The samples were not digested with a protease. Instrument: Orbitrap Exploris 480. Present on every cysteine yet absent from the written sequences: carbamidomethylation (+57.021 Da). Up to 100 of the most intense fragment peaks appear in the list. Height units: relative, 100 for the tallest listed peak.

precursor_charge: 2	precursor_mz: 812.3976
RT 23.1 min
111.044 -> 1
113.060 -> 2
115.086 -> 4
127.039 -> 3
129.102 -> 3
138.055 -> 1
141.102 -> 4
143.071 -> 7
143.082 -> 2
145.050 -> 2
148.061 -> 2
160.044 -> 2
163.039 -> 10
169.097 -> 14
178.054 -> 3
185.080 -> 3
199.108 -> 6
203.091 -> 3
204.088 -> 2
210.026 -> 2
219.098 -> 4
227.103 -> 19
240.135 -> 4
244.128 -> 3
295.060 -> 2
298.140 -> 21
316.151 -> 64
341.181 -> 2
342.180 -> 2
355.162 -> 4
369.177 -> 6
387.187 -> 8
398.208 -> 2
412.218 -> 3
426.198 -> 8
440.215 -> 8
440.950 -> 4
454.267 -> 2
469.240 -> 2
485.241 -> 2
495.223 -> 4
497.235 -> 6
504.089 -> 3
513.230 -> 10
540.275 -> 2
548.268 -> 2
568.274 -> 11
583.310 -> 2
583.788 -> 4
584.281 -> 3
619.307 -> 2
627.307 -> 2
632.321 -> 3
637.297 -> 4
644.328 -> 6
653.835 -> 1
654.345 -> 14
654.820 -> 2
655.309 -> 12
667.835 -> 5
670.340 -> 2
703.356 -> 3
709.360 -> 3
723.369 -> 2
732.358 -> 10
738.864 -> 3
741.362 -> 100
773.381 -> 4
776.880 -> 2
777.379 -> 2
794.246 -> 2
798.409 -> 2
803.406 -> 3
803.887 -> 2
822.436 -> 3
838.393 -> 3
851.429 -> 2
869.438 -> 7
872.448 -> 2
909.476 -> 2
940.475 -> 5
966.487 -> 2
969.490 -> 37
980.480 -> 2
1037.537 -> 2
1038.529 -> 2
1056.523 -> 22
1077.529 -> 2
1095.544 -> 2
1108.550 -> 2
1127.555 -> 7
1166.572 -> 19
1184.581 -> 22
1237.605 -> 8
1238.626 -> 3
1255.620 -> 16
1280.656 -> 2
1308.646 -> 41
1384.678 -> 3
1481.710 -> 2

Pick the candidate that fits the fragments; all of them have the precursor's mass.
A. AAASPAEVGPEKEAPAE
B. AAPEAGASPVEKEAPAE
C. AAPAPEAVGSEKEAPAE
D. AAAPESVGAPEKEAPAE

B, namely AAPEAGASPVEKEAPAE. b and y ion matches: 21 for A, 33 for B, 21 for C and 21 for D.

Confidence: 99%
Identified fragments:
mz,ion
115.086,a2
141.102,AP-CO internal
143.082,b2
148.061,y1
169.097,AP internal
199.108,PE-CO internal
219.098,y2
227.103,PE internal
240.135,b3
298.140,y3-H2O
316.151,y3
341.181,a4
355.162,PEAG internal
369.177,b4
387.187,y4
412.218,a5
426.198,PEAGA internal
440.215,b5
454.267,PVEK internal
469.240,a6
485.241,y9²⁺
497.235,b6
513.230,PEAGAS internal
540.275,a7
568.274,b7
583.310,PVEKE internal
583.788,y12-H2O²⁺
584.281,y12-NH3²⁺
619.307,b13²⁺
627.307,y6-NH3
637.297,b8-H2O
644.328,y6
654.345,PVEKEA internal
654.820,b14²⁺
655.309,b8
703.356,b15²⁺
732.358,y15-H2O²⁺
738.864,b16²⁺
741.362,y15²⁺
773.381,y7
776.880,y16²⁺
777.379,y16²⁺+i
803.887,prec-NH3²⁺
851.429,b10
872.448,y8
969.490,y9
980.480,b11
1056.523,y10
1108.550,b12
1127.555,y11
1166.572,y12-H2O
1184.581,y12
1237.605,b13
1255.620,y13
1280.656,a14
1308.646,b14
1384.678,y14
1481.710,y15